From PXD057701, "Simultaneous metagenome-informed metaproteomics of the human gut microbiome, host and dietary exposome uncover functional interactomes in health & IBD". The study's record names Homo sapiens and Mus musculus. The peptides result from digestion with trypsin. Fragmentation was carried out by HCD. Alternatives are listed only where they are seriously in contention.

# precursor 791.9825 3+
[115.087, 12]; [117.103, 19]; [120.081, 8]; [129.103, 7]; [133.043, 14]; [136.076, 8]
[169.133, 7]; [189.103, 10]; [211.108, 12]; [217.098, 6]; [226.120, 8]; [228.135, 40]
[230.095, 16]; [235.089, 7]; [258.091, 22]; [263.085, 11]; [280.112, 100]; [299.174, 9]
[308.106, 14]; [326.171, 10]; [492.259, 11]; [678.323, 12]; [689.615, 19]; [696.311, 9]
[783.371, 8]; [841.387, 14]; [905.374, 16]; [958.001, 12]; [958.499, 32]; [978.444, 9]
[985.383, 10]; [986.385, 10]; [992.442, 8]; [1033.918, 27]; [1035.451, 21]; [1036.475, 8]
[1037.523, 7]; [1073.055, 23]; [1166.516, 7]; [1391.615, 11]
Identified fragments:
492.259	y4+
678.323	y6+ +AD
841.387	y7+ +Y
978.444	y8+ +H
1035.451	y9+ +G
1166.516	y10+ +M
1391.615	y12+ +PQ
696.311	y12++
905.374	y17++
985.383	y18++ +C[Carbamidomethyl]
1033.918	y19++ +P
689.615	y19+++
308.106	b2+ +C[Carbamidomethyl]F
133.043	a1+
280.112	a2+
226.120	int. PQ
230.095	int. PC[Carbamidomethyl]-CO
258.091	int. PC[Carbamidomethyl]
120.081	imm. F
136.076	imm. Y
Likeliest peptide: C[Carbamidomethyl]FPC[Carbamidomethyl]GSGGC[Carbamidomethyl]PQMGHYADRYPG
Conf.: secure
Matched intensity: 58% | Bond coverage: 10 of 20 | Protein's organism: Mus musculus | Measured neutral mass: 2372.926 Da | Peptide ends: one end was not made by the enzyme